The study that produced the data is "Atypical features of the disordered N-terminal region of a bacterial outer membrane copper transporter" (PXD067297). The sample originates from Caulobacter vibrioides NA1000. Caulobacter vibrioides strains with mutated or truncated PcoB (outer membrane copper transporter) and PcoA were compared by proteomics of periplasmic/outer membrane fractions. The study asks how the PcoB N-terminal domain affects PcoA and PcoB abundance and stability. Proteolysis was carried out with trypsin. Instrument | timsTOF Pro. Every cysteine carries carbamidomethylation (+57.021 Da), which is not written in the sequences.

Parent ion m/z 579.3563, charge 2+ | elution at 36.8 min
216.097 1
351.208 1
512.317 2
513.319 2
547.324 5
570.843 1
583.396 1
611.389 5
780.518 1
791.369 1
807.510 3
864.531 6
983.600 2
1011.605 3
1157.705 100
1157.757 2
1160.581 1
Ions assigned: 1157.705 p, 864.531 b8, 611.389 b5, 547.324 y5, 807.510 b7, 1011.605 b9, 512.317 b4, 983.600 y9-H2O, 351.208 y3, 570.843 p-NH3(2+), 583.396 a5
Best match: RLLEVPVGFK, 0.99
Elemental formula: C55H92N14O13; Monoisotopic mass: 1156.6968 Da; Bond coverage: 5 of 9; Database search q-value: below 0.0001; Protein match: Phosphoglucomutase (CCNA_00083, A0A0H3C2P3); Organism: Caulobacter vibrioides; Measured neutral mass: 1156.698 Da; Order not fixed by the main ion series: R1-E4, P6-V7